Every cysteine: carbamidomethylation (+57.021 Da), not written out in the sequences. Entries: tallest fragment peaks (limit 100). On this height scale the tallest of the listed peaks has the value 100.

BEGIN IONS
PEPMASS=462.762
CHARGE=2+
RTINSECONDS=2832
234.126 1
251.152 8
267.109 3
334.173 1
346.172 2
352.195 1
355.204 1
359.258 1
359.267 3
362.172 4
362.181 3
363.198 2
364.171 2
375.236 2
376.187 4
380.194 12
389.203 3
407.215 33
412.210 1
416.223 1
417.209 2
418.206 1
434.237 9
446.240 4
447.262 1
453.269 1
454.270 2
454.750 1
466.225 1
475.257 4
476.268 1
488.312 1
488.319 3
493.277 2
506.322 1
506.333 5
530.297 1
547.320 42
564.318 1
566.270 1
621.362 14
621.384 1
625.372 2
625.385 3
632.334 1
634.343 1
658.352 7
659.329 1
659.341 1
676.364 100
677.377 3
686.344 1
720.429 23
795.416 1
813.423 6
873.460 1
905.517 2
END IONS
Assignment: GFVDFIVK
Assignment confidence: 90%
Monoisotopic mass: 923.5117 Da
Matched intensity: 13%
Cleavages seen: 4 of 7
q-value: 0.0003
Source protein: Acetyl-coenzyme A carboxylase carboxyl transferase subunit beta (accD, A0A3M7LE86)
Protein positions: 258-265
Species: Chryseobacterium nematophagum
Precursor neutral mass: 923.509 Da
Order not fixed by the main ion series: G1-F2, I6-K8
Peak labels: 720.43 (y_6+), 621.36 (y_5+), 506.33 (y_4+), 359.27 (y_3+), 566.27 (b_5+)

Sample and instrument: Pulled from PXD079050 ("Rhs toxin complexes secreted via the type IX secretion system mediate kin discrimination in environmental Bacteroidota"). Species sampled: Chryseobacterium nematophagum. Recorded for this sample: material: culture supernatant (secreted proteins); time: overnight culture; extract: TCA precipitation. Peptides were produced with trypsin as the protease. Data were collected on timsTOF HT.